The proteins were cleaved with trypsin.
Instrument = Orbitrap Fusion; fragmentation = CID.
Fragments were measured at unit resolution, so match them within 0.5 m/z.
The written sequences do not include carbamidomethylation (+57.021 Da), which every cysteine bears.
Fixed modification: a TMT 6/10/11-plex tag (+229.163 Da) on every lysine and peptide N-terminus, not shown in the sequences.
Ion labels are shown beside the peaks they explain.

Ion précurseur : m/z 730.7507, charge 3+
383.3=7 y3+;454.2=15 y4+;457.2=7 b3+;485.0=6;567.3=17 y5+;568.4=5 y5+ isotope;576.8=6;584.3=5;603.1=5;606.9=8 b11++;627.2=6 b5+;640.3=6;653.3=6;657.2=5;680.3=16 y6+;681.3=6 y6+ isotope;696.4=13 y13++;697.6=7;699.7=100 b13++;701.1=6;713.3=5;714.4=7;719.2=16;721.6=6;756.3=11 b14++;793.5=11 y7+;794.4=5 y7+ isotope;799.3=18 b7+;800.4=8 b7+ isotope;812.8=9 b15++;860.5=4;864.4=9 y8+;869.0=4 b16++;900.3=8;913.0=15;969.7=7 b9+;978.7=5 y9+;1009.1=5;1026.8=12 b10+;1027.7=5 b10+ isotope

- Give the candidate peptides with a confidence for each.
  GAVGLGDLGGWNALLLAAHR (99%)

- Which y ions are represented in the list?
  y3, y4, y5, y6, y7, y8, y9 and y13.

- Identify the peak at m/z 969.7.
  m/z 969.7 is due to b9+, that is, the first 9 residues (GAVGLGDLG), charge 1+.